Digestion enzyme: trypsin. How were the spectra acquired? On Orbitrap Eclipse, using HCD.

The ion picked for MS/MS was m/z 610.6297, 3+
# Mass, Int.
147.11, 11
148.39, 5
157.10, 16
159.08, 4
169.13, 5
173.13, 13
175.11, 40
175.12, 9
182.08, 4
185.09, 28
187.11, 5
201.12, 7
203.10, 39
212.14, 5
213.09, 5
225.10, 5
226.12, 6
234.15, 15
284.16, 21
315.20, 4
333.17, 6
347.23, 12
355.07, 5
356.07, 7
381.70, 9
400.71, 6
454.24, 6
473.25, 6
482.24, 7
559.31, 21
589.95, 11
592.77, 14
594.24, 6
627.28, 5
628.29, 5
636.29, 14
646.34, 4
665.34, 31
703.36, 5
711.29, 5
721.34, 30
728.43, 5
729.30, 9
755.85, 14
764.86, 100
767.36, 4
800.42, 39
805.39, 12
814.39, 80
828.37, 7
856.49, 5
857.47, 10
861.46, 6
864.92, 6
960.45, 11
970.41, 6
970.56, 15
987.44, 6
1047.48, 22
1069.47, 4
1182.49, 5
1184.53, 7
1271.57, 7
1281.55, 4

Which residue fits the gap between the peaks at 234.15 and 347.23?
Gap of 113.08 observed, consistent with residue mass 113.08 for leucine or isoleucine (L/I).

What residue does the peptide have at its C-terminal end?
The residue is lysine (K).

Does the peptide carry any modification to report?
Modified: yes (carbamidomethylation on C10).

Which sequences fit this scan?
  TTVSGLSHSC[Carbamidomethyl]PGSPDLSK, 99%

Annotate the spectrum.
764.86 = y15^2+ | 814.39 = y16^2+ | 175.11 = a2 | 800.42 = y8 | 203.10 = b2 | 721.34 = y14^2+ | 185.09 = b2-H2O | 1047.48 = y10 | 559.31 = b6 | 284.16 = b3-H2O | 234.15 = y2 | 755.85 = y15-H2O^2+ | 592.77 = b12^2+ | 636.29 = b13^2+ | 173.13 = int. TV-CO | 347.23 = y3 | 805.39 = y16-H2O^2+ | 960.45 = y9 | 147.11 = y1 | 201.12 = int. TV | 1271.57 = b13 | 1184.53 = b12 | 864.92 = y17^2+ | 400.71 = y8^2+ | 213.09 = int. PD | 703.36 = y7 | 225.10 = int. SH | 627.28 = b13-H2O^2+ | 187.11 = int. VS | 646.34 = b7
Likely co-fragmented peptide: ARPEPNPVIEGDLKPAK, 3+, precursor 611.01. Ions: 315.20 = y3 | 454.24 = b4 | 665.34 = b6 | 728.43 = y7 | 857.47 = y8 | 861.46 = b8 | 970.56 = y9